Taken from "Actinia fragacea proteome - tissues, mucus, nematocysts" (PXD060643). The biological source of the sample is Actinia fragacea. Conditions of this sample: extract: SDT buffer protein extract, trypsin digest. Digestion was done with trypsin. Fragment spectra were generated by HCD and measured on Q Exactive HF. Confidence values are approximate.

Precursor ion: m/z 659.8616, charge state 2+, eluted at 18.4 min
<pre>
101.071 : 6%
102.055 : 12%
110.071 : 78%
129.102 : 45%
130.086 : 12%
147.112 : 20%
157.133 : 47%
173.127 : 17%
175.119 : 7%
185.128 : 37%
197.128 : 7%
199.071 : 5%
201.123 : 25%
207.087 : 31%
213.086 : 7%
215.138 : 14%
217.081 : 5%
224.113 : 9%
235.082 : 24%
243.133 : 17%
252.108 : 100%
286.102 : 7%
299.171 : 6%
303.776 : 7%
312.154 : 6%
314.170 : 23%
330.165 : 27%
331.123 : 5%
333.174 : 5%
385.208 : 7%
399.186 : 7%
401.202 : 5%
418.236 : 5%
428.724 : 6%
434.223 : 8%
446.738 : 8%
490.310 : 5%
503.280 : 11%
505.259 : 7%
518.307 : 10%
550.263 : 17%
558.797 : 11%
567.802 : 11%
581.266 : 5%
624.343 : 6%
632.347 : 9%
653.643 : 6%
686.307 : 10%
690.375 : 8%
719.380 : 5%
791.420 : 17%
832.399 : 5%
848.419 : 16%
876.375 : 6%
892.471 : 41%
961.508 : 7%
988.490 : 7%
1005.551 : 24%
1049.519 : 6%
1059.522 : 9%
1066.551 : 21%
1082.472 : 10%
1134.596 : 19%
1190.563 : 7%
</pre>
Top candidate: ALELTTK[+57.0215]ATGEK (prob. 90%)
Theoretical neutral mass: 1317.7140 Da | Bond coverage: 10 of 11 | Neutral mass: 1317.709 Da | Residues the ladder does not order: G10-E11
Fragment ions:
mz,ion
102.055,immonium E
129.102,y1-H2O
130.086,y1-NH3
147.112,y1
157.133,a2
185.128,b2
314.170,b3
333.174,y3
434.223,y4
446.738,y8^2
503.280,y9^2
505.259,y5
558.797,y10-H2O^2
567.802,y10^2
624.343,y11^2
690.375,y6
791.420,y7
892.471,y8
1005.551,y9
1134.596,y10